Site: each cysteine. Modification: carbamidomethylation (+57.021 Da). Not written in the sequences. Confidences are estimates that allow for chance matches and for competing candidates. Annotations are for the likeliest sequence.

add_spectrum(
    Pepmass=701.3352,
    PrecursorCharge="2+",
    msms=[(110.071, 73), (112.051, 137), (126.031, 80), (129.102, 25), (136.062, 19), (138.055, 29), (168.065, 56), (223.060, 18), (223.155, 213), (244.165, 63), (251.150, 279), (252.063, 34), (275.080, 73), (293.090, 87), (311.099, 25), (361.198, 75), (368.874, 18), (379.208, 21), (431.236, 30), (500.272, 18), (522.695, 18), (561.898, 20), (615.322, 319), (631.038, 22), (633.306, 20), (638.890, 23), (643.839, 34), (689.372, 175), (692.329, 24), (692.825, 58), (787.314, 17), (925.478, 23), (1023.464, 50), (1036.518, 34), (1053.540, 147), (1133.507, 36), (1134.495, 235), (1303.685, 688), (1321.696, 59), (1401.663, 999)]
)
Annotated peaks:
431.24  y4
615.32  y6 +PS
1023.46  y10
251.15  b2 +HI
379.21  b3 +Q
925.48  y10-H3PO4
1053.54  y11-H3PO4
1133.51  y11-H2O
1134.50  y11-NH3
361.20  b3-H2O
689.37  b7-H3PO4
223.16  a2
692.33  p-H2O++
692.83  p-NH3++
1401.66  p
110.07  immonium H
Best hit: HIQGLGT[Phospho]PSGQAR
Chance of being right: 0.90
PTMs: phosphorylation on T7; Monoisotopic mass: 1400.6562 Da; Mass error: -0.2 ppm; Explained intensity: 63%; Bonds covered: 4 of 12; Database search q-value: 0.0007; Neutral mass: 1400.656 Da; Order not shown by the fragments: H1-I2, G4-T7, P8-S9, G10-R13

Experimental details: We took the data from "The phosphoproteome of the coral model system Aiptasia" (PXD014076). Organism: Exaiptasia diaphana. Urea lysis, FASP trypsin/Lys-C digestion, high pH reversed-phase fractionation, TiO2 phosphopeptide enrichment, nanoLC on C18 with Q Exactive HF (DDA) or Orbitrap Fusion Lumos (DIA). The sample: material: whole anemones; extract: TiO2 phosphopeptide enrichment after high pH fractionation. Digestion protease: trypsin. Fragments with a clear isotope pattern were recalculated as singly charged ions.